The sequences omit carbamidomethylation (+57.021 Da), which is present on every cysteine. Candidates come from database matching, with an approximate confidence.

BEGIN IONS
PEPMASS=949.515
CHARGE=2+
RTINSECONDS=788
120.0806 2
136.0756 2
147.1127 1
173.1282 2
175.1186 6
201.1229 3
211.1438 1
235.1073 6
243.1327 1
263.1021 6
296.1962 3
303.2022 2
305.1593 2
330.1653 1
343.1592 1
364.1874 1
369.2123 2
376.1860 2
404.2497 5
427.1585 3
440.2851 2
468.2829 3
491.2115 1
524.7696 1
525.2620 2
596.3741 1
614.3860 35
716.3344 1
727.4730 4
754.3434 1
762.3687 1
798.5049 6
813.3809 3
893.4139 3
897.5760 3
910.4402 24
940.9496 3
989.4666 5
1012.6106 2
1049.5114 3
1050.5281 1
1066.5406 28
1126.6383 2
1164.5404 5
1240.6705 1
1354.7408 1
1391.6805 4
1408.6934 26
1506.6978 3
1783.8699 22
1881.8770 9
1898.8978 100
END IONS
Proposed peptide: ISLETNNNDVAIPLTGVK (99%)
PTMs: none
Molecular formula: C82H140N22O29
Intensity explained: 22%
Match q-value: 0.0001
Peaks accounted for:
147.1127  y1
173.1282  a2
201.1229  b2
296.1962  b3-H2O
303.2022  y3
330.1653  internal-SLE
369.2123  internal-PLTG
404.2497  y4
440.2851  y9-H2O++
468.2829  internal-PLTGV
596.3741  y6-H2O
614.3860  y6
727.4730  y7
798.5049  y8
897.5760  y9
1012.6106  y10
1126.6383  y11
1354.7408  y13

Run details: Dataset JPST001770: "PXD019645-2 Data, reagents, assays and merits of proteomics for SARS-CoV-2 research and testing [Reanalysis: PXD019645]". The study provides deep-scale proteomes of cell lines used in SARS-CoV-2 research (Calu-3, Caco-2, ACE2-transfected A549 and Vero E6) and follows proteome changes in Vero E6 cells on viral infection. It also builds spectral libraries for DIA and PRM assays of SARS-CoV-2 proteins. Proteolysis was carried out with trypsin. Which instrument? Orbitrap Fusion Lumos.